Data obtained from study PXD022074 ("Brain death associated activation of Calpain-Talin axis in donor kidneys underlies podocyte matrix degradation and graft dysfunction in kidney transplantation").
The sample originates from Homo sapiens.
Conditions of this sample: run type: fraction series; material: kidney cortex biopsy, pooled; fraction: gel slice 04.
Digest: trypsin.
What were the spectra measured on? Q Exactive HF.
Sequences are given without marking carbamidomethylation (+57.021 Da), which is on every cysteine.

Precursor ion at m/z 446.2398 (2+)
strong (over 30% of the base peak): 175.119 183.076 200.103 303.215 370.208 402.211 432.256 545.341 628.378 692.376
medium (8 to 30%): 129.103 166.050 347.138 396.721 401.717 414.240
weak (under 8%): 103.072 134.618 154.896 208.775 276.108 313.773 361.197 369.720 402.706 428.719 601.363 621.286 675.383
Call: AQM[+15.9949]IEKR
Assignment confidence: 0.99
Modifications: oxidation on M3
Molecular formula: C36H66N12O12S
Calculated mass: 890.4644 Da
Error: +0.7 ppm
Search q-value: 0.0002
Protein match: Spectrin alpha chain, non-erythrocytic 1 (SPTAN1, Q13813)
Taxon: Homo sapiens
Stretches of unproven order: A1-Q2
Peaks accounted for: 628.378 = y5-CH4SO; 200.103 = b2; 303.215 = y2; 692.376 = y5; 175.119 = y1; 402.211 = y6-NH3++; 545.341 = y4; 183.076 = b2-NH3; 432.256 = y3; 414.240 = precursor-CH4SO++; 401.717 = y6-H2O++; 347.138 = b3